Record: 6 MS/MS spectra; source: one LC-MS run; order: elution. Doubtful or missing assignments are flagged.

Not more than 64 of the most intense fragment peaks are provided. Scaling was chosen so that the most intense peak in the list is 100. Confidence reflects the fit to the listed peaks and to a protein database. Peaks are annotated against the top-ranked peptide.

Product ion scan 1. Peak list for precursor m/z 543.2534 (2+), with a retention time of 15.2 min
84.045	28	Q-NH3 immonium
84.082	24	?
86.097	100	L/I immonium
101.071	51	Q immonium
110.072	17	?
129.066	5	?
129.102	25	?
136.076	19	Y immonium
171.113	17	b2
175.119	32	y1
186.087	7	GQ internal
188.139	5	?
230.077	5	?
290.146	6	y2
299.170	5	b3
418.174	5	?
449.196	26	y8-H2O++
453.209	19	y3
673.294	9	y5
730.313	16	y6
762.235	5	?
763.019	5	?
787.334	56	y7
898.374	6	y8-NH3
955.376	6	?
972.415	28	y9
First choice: LGQGGGYYDR (near certain)
Explained intensity: 81%; Backbone bonds with an ion: 8 of 9; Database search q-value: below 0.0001; Protein match: 5-formyltetrahydrofolate cyclo-ligase (CCNA_03354, A0A0H3CBD3); Taxon: Caulobacter vibrioides

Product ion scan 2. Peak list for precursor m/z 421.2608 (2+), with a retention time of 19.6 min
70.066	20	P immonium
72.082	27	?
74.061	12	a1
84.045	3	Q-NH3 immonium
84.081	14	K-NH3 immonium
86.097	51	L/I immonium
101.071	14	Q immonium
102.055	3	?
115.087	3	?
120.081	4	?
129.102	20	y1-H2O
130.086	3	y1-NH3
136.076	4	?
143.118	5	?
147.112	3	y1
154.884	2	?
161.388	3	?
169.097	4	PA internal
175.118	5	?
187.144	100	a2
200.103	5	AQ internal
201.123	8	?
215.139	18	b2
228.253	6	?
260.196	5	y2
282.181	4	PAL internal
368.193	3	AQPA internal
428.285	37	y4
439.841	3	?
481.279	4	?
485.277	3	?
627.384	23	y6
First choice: TLAQPALK (near certain)
Explained intensity: 81%; Backbone bonds with an ion: 4 of 7; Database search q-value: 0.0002; Protein match: Valine--tRNA ligase (valS, Q9A8N3); Taxon: Caulobacter vibrioides

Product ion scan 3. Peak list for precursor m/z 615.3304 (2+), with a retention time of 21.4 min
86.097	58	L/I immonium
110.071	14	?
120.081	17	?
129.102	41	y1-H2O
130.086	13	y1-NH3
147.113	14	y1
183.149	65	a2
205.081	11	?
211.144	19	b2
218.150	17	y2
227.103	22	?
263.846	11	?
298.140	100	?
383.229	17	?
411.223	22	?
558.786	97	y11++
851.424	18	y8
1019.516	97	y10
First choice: LPPAYAGDQVAK (very likely)
Explained intensity: 67%; Backbone bonds with an ion: 5 of 11; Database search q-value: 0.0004; Protein match: TonB-dependent receptor (CCNA_03023, A0A0H3CAJ6); Taxon: Caulobacter vibrioides

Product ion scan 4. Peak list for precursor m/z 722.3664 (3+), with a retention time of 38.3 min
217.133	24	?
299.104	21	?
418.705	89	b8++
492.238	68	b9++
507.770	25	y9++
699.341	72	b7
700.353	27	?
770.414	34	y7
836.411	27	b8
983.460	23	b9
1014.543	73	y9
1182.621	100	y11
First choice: RPATSADHFPAPFPNEIAAR (very likely)
Explained intensity: 88%; Backbone bonds with an ion: 5 of 19; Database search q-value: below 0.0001; Protein match: Cytochrome c1 (CCNA_00507, A0A0H3C704); Taxon: Caulobacter vibrioides

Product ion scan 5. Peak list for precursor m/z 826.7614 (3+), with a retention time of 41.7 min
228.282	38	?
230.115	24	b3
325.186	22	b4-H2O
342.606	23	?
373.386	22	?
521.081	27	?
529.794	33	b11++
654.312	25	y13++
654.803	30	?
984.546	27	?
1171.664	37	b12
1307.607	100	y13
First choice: AASLIAIHSHGIPTGFSEAAEAEAK (toss-up)

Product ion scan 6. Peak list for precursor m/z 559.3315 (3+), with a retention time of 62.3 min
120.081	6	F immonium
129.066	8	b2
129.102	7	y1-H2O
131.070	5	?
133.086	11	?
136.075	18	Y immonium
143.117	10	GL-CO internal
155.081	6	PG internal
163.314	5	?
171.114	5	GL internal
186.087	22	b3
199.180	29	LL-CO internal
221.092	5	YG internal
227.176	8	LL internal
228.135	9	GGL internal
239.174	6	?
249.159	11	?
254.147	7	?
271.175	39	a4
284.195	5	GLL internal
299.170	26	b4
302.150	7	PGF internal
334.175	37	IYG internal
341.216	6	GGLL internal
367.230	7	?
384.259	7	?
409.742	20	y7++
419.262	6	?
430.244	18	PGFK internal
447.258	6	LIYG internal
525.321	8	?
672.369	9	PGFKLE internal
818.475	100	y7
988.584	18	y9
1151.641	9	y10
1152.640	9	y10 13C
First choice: AGGLLIYGIPGFKLEK (very likely)
Explained intensity: 86%; Backbone bonds with an ion: 6 of 15; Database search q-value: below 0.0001; Protein match: Glutamate synthase (NADPH) small chain GltD (gltD, A0A0H3CCY2); Taxon: Caulobacter vibrioides

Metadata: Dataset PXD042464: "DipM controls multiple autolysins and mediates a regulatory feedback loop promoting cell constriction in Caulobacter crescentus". Sampled organism(s): Caulobacter vibrioides. Conditions of this sample: strain: NA1000 derivative; material: cells; extract: anti-FLAG co-immunoprecipitation after formaldehyde crosslinking. For digestion, trypsin was used. MS instrument: Q Exactive Plus | fragmentation: HCD.